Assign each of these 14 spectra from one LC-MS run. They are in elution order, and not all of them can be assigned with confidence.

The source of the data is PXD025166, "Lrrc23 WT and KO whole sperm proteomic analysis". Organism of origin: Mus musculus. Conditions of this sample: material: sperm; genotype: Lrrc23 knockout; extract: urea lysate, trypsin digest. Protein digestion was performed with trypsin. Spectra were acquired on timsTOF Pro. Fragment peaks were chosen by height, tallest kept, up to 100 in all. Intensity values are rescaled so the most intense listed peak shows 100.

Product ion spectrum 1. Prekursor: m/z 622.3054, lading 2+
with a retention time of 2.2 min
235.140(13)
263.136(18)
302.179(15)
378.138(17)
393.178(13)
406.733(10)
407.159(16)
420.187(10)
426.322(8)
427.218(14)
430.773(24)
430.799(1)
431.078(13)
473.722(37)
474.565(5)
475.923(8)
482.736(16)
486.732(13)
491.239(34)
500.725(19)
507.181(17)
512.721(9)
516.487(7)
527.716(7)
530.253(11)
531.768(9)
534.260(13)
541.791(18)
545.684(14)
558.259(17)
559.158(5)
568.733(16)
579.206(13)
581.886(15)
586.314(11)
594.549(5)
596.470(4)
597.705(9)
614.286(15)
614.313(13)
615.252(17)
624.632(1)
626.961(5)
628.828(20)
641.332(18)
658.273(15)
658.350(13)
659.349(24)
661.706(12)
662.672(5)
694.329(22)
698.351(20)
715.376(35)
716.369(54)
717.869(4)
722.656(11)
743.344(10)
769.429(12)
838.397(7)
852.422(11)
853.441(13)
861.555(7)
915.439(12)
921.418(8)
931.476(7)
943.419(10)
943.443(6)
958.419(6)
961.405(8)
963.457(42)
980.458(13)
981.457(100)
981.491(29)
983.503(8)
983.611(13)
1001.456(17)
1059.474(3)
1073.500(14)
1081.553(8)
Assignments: y5 = 658.350 | y6 +H(cam) = 852.422 | y7 +E = 981.491 | y7^2 = 491.239 | b2 +YV = 263.136 | b7^2 = 500.725 | y5-NH3 = 641.332 | y7-H2O = 963.457 | y7-NH3^2 = 482.736 | y8-H2O^2 = 531.768 | a2 = 235.140
Likeliest peptide: YVEH(cam)EERPK - very weak / YVEHEE(cam)RPK - very weak / YVEHE(cam)ERPK - very weak / YVEHEERPK(cam) - very weak

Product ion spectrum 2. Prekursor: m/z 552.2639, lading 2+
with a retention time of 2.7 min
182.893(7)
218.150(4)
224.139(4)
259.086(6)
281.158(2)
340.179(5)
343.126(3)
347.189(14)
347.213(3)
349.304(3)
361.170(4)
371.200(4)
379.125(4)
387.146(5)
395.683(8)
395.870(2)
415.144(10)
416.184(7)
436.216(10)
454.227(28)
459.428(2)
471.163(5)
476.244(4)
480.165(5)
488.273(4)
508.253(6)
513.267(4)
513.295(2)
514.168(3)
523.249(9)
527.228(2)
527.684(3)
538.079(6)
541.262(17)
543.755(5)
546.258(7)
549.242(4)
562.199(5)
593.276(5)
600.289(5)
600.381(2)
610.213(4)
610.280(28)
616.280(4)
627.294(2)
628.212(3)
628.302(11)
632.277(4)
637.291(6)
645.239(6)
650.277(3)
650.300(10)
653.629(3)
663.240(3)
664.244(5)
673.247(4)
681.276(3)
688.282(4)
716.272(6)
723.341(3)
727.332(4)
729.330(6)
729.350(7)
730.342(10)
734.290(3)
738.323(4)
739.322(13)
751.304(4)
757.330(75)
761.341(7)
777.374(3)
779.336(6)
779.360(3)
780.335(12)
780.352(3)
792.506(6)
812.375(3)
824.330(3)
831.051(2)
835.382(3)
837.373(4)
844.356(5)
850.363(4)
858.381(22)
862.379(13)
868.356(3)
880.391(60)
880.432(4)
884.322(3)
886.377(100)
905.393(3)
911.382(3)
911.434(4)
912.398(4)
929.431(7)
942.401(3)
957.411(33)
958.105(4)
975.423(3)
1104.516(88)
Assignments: nothing assigned
Likeliest peptide: no peptide assigned

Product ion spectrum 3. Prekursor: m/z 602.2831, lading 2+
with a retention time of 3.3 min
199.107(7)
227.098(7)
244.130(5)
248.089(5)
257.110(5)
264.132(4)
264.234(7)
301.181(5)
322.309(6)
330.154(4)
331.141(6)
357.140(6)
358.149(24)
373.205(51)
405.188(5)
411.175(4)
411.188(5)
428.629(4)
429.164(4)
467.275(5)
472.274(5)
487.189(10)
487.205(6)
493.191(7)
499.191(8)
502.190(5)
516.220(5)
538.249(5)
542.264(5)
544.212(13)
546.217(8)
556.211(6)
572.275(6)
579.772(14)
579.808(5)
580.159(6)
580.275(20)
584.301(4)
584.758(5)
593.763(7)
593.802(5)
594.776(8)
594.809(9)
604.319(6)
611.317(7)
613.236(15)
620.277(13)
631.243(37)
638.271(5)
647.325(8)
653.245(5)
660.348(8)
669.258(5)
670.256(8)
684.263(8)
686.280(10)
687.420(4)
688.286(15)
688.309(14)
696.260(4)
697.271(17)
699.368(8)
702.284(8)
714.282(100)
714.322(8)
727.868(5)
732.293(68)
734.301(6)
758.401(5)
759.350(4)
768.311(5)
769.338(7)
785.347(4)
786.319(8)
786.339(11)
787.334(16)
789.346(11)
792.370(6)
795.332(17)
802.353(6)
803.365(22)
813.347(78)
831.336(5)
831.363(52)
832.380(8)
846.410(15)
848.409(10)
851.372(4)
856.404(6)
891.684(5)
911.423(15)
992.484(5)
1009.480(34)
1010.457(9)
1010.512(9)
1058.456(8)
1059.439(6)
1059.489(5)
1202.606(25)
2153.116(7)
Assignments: y3 +PEK = 373.205 | y4 +V = 472.274 | y6 +ST = 660.348 | b4 = 544.212 | b5 +S = 631.243 | b6 +T = 732.293 | b7 +V = 831.363 | b5-H2O = 613.236 | b6-H2O = 714.282 | b7-H2O = 813.347 | a4 = 516.220 | a7 = 803.365 | parent-NH3^2 = 593.763
Likeliest peptide: HYENSTVPEK - weak

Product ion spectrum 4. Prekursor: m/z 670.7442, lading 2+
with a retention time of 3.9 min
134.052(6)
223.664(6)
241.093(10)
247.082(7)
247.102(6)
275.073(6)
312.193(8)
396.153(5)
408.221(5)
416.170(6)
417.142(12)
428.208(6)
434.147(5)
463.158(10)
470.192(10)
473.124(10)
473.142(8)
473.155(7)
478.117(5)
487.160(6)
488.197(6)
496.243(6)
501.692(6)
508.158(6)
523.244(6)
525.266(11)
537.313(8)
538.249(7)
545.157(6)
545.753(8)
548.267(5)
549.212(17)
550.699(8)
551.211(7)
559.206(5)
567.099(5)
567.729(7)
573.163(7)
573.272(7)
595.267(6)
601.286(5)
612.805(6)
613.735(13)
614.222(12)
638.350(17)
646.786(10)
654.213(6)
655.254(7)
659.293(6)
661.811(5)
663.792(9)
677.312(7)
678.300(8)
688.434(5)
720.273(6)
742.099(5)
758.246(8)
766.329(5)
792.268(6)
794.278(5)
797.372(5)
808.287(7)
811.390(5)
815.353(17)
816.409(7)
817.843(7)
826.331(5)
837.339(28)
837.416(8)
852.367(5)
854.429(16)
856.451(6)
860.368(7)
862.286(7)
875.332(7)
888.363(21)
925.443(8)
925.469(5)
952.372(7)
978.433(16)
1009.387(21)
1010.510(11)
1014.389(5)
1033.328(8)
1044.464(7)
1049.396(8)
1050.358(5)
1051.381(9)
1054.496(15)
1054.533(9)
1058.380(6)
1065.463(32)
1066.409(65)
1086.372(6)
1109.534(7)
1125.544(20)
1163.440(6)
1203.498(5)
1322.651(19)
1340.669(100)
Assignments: y4 = 549.212 | y5 +K = 677.312 | y6 +C(cam) = 837.339 | y7 +D = 952.372 | y8 +G = 1009.387 | y9 +G = 1066.409 | y10^2 +C(cam) = 613.735 | b7 = 792.268 | y9-NH3 = 1049.396 | a2 = 247.082
Likeliest peptide: NC(cam)GGDC(cam)KPC(cam)IC(cam) - very strong
Mass error: -2.9 ppm
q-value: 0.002
Cleavage: one end was not made by the enzyme

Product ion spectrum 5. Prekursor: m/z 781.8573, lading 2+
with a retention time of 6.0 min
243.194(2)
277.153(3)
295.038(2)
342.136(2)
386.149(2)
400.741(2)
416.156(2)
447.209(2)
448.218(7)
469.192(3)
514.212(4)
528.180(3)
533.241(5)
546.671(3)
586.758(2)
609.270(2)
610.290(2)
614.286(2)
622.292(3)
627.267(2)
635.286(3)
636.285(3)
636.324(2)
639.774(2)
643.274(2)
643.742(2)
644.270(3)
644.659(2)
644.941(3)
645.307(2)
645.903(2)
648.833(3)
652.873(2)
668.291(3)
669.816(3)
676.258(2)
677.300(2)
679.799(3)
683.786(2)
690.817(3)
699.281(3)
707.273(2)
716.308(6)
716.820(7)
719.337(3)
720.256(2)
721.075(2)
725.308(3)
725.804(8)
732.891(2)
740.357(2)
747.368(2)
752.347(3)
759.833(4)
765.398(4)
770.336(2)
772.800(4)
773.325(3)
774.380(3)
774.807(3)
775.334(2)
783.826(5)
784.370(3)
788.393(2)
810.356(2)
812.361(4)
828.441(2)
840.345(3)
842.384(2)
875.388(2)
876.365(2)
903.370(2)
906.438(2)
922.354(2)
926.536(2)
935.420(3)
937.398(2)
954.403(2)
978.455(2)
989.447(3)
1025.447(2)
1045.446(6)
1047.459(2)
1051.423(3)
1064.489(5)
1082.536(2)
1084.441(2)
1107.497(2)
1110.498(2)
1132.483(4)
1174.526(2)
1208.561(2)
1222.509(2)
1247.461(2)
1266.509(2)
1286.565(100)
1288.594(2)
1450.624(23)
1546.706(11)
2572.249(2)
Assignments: y3 +NE(cam)K = 447.209 | y4 +Y = 610.290 | y8 = 1045.446 | y9 +S = 1132.483 | y11 +PG = 1286.565 | y12^2 +Y = 725.308 | b2 +IY = 277.153 | y10-NH3^2 = 586.758 | y12-H2O^2 = 716.308 | b9-H2O = 935.420
Likeliest peptide: IYPGSGNTYYNE(cam)K - very weak

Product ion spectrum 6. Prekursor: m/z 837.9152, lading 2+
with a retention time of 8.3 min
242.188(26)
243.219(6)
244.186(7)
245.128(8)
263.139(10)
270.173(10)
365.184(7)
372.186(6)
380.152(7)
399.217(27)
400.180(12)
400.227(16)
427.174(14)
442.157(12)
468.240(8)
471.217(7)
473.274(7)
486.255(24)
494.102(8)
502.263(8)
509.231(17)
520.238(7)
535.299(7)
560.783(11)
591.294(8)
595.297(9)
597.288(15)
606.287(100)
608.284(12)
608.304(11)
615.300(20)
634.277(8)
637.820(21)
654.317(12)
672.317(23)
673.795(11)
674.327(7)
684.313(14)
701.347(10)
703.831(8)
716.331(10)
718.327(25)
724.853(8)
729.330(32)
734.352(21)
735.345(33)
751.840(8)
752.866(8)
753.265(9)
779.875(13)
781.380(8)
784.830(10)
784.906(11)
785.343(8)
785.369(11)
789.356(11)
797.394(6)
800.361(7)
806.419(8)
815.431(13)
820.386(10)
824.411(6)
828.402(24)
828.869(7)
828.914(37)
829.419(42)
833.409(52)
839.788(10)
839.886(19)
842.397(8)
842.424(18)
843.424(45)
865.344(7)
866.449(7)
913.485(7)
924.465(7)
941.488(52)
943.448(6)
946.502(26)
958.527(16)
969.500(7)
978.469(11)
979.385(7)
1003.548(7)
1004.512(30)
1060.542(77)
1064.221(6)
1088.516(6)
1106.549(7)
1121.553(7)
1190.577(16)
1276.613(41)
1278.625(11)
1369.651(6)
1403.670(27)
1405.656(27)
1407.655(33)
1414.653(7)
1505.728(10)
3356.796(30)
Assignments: y3 +SMK = 365.184 | y5 +GS = 509.231 | y6 +P = 606.287 | y7 +Q = 734.352 | y8 +V = 833.409 | y9 +L = 946.502 | y10^2 +G = 502.263 | y11 +G = 1060.542 | y12^2 +E = 595.297 | y13 +S = 1276.613 | y14 +E = 1405.656 | y15^2 +V = 752.866 | b3 +(cam)-LVE = 399.217 | b4 +S = 486.255 | b5 +E = 615.300 | b6 +G = 672.317 | b7 +G = 729.330 | b8 +L = 842.424 | b9 +V = 941.488 | y7-H2O = 716.331 | b4-H2O = 468.240 | b5-H2O = 597.288 | b6-H2O = 654.317 | b8-H2O = 824.411 | a2 = 242.188 | a7 = 701.347 | parent-H2O^2 = 828.914 | parent-NH3^2 = 829.419
Likeliest peptide: (cam)-LVESEGGLVQPGSSMK - moderate

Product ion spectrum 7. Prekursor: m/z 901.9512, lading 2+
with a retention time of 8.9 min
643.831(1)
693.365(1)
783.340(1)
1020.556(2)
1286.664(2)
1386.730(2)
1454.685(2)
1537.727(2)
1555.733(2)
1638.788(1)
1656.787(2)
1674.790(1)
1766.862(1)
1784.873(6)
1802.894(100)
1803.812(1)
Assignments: y9 = 1020.556 | y11 +HE = 1286.664 | y11^2 = 643.831 | y12^2 +V = 693.365 | b7 = 783.340 | b13 = 1454.685 | b14 +T = 1555.733 | b15 +T = 1656.787 | b14-H2O = 1537.727 | b15-H2O = 1638.788 | parent = 1802.894
Likeliest peptide: AC(cam)SVVHEGLHNHLTTK - strong
Mass error: -0.8 ppm
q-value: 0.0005
Cleavage: one end was not made by the enzyme

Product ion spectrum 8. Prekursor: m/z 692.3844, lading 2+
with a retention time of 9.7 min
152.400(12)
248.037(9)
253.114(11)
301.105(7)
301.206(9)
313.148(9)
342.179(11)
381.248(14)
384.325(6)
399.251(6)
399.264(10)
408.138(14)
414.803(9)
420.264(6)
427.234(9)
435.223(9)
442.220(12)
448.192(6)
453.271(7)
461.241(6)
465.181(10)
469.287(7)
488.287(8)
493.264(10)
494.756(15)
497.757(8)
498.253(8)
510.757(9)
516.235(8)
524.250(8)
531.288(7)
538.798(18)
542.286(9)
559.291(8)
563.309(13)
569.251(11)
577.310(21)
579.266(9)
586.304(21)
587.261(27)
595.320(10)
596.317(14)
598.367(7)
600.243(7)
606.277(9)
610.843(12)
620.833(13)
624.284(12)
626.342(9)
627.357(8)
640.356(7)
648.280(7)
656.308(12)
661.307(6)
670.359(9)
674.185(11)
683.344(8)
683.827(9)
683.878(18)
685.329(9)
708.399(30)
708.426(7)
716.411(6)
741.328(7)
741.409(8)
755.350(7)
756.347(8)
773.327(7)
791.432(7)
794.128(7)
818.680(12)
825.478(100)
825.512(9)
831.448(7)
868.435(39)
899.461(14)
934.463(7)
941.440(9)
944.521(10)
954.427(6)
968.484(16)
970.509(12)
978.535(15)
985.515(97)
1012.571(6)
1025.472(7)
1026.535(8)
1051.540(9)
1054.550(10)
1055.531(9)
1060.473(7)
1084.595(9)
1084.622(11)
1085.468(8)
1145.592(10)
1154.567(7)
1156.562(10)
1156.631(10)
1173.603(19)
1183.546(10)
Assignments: y8 = 825.478 | y10 +VC(cam) = 1084.595 | y11^2 +S = 586.304 | b4 = 399.264 | b5 +C(cam) = 559.291 | b9 = 985.515 | b9^2 = 493.264 | b11^2 +PA = 577.310 | y11-NH3 = 1154.567 | b4-H2O = 381.248 | b9-NH3 = 968.484 | parent-NH3^2 = 683.878 | int PSNK = 427.234 | int PSNKPA = 595.320
Likeliest peptide: VLSVC(cam)PSNKPAIV - very strong
Mass error: -3.6 ppm
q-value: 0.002
Cleavage: one end was not made by the enzyme

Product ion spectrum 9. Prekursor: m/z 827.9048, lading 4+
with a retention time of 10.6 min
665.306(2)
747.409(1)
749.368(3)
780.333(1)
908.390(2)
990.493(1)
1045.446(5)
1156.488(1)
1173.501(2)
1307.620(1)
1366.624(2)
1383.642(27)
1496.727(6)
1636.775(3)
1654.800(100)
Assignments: nothing assigned
Likeliest peptide: none found

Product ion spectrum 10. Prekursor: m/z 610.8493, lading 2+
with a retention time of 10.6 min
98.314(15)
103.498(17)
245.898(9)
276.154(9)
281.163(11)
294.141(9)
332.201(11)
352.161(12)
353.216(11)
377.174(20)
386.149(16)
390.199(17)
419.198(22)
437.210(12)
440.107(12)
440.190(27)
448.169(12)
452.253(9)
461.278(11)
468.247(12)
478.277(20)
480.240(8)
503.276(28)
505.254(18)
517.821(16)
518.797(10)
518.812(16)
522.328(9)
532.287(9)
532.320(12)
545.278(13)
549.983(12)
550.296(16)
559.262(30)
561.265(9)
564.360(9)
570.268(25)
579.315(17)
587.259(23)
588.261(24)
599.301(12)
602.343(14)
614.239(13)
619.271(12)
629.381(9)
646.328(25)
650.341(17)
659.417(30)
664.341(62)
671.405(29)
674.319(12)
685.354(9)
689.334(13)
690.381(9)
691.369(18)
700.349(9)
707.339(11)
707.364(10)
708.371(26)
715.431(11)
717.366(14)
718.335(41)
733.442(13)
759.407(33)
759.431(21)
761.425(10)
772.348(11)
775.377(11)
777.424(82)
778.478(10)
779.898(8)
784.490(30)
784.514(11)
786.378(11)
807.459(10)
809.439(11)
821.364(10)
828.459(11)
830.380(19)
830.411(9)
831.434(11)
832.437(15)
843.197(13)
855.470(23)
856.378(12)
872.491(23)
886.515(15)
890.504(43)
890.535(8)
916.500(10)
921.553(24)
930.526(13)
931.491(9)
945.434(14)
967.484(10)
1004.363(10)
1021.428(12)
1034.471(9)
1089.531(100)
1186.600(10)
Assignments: y6 = 671.405 | y7 +I = 784.490 | y8 +H = 921.553 | y8^2 = 461.278 | y9^2 +L = 517.821 | b3 +(cam)-ELH = 437.210 | b4 +I = 550.296 | b5 +N = 664.341 | b6 +L = 777.424 | b7 +I = 890.504 | b3-H2O = 419.198 | b4-H2O = 532.287 | b5-H2O = 646.328 | b6-H2O = 759.407 | b7-H2O = 872.491 | parent-NH3^2 = 602.343 | int LHIN = 478.277
Likeliest peptide: (cam)-ELHINLIPSK - moderate / E(cam)LHINLIPSK - very weak

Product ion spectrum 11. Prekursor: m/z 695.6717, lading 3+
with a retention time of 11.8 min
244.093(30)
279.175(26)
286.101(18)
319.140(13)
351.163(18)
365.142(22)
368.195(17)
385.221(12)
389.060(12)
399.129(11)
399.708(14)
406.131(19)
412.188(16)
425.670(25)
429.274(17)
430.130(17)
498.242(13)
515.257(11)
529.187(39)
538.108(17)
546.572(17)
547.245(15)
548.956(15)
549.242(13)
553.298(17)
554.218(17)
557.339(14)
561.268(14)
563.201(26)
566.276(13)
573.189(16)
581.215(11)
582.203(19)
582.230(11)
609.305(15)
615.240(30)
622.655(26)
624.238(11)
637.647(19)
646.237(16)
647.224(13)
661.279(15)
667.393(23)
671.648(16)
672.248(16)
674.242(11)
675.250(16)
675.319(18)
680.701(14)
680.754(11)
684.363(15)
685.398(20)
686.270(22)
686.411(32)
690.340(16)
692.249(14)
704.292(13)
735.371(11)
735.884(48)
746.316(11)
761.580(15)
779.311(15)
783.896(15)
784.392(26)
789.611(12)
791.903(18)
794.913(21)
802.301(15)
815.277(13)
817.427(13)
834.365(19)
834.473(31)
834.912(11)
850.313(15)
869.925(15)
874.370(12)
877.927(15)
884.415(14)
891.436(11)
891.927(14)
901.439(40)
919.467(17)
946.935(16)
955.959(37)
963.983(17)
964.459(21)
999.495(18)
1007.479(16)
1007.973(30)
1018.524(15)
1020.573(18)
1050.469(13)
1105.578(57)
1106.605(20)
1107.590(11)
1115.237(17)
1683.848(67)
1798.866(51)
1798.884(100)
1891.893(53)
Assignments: y4 = 429.274 | y5 +Q = 557.339 | y5^2 = 279.175 | y6 +Q = 685.398 | y9 +SWF = 1105.578 | y9^2 = 553.298 | y13^2 = 791.903 | y14 +T = 1683.848 | y15 +D = 1798.884 | y16^2 +Q = 963.983 | y17^2 +S = 1007.479 | b7 = 704.292 | y15-NH3^2 = 891.436 | b7-H2O = 686.270 | b8-NH3 = 850.313 | b15-NH3^2 = 884.415 | int QQK = 385.221 | int SWFQ = 549.242 | y17^2 13C = 1007.973
Likeliest peptide: ASQDTNSYLSWFQQKPGK - moderate

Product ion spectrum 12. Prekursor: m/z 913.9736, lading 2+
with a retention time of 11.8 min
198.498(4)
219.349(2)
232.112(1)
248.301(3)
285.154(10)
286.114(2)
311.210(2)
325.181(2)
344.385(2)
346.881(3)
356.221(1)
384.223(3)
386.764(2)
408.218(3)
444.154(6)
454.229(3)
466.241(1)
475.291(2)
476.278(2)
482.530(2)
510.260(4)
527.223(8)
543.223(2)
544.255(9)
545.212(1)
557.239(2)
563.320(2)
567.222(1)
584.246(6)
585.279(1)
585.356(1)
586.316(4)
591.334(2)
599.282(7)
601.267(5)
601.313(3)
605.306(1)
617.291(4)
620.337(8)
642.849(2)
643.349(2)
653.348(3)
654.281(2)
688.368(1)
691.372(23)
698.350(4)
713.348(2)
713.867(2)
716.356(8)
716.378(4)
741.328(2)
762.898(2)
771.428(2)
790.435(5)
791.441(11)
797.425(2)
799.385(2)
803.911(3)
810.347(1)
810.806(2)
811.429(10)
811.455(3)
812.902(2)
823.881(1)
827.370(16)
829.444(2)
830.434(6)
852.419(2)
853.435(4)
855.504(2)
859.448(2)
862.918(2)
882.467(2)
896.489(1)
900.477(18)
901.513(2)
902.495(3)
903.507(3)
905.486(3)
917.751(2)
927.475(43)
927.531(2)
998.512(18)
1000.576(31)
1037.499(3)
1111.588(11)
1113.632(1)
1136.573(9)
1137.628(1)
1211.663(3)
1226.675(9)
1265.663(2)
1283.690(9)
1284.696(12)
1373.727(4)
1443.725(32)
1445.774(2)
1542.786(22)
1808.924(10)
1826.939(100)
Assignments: y4 = 476.278 | y5 +S = 563.320 | y6 +G = 620.337 | y7 +A = 691.372 | y8 +V = 790.435 | y10 +PL = 1000.576 | y12 +PE = 1226.675 | y13 +G = 1283.690 | y14 +C(cam) = 1443.725 | y15 +V = 1542.786 | b3 +(cam)-GGL = 285.154 | b4 +V = 384.223 | b5 +C(cam) = 544.255 | b6 +G = 601.267 | b8 +PE = 827.370 | b10 +PL = 1037.499 | b11 +V = 1136.573 | y13-H2O = 1265.663 | y14-H2O^2 = 713.348 | y15-H2O^2 = 762.898 | parent = 1826.939 | int C(cam)GPE = 444.154 | y13 13C = 1284.696
Likeliest peptide: (cam)-GGLVC(cam)GPEPLVAGSTLSR - weak

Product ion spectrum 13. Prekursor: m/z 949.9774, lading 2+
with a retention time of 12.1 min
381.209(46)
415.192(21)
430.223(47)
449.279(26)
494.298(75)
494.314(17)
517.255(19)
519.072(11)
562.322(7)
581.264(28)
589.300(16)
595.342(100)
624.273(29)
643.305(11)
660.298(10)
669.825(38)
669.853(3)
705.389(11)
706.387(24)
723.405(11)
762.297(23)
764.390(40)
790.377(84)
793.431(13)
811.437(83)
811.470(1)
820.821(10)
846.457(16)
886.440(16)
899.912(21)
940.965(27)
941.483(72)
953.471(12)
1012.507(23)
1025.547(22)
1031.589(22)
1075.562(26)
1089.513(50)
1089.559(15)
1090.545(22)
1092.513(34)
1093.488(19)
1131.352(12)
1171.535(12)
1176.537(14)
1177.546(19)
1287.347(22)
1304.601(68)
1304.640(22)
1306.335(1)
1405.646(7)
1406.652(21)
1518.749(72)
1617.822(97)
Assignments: y4 = 430.223 | y5 +S = 517.255 | y11 = 1089.513 | y12 +S = 1176.537 | y13 +Q = 1304.601 | y14 +T = 1405.646 | y15 +L = 1518.749 | y16 +V = 1617.822 | b4 = 381.209 | b5 +L = 494.298 | b6 +T = 595.342 | b7 +Q = 723.405 | b7-H2O = 705.389 | b7-NH3 = 706.387 | parent-H2O^2 = 940.965 | parent-NH3^2 = 941.483 | y12 13C = 1177.546
Likeliest peptide: GQ(-nh3)IVLTQSPAVM(ox)SASPGEK - very weak

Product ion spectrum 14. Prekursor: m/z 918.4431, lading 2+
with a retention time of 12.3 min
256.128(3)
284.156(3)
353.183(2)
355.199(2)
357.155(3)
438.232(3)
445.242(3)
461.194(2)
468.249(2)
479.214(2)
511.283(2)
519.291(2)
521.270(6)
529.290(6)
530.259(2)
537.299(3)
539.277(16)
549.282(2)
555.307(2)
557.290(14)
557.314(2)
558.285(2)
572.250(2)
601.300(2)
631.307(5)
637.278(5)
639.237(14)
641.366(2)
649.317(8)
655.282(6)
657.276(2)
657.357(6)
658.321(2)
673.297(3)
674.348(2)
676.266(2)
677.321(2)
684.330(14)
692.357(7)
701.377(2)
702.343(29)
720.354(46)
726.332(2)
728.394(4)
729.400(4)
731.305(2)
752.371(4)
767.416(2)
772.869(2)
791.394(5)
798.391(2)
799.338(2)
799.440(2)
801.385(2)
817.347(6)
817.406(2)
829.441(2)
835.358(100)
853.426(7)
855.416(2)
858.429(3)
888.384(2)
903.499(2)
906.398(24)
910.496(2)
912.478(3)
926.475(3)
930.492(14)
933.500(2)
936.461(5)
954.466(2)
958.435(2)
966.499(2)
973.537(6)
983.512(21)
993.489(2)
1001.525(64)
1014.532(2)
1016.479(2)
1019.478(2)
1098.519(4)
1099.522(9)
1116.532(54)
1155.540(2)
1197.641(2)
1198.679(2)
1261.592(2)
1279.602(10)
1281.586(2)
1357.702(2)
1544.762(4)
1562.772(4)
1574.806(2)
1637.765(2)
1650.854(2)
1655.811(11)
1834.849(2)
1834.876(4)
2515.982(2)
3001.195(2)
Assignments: y6 = 479.214 | y7 +C(cam) = 639.237 | y9 +PV = 835.358 | y10 +A = 906.398 | y11 +L = 1019.478 | y12 +P = 1116.532 | y13 +Y = 1279.602 | b6 = 557.290 | b7 +Y = 720.354 | b8 +P = 817.406 | b9 +L = 930.492 | b10 +A = 1001.525 | b12 +PV = 1197.641 | y6-H2O = 461.194 | y9-H2O = 817.347 | y10-H2O = 888.384 | y12-H2O = 1098.519 | y13-H2O = 1261.592 | b3-H2O = 256.128 | b4-H2O = 353.183 | b6-H2O = 539.277 | b7-H2O = 702.343 | b9-H2O = 912.478 | b10-H2O = 983.512 | b17-H2O = 1655.811 | a7 = 692.357 | a10 = 973.537 | int APSV = 355.199 | int PVC(cam) = 357.155 | int YPLA = 445.242 | int PVC(cam)GGT = 572.250 | int PSVYPL = 657.357
Likeliest peptide: TTAPSVYPLAPVC(cam)GGTTGS - strong
Mass error: -3.0 ppm
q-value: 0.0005
Cleavage: one end was not made by the enzyme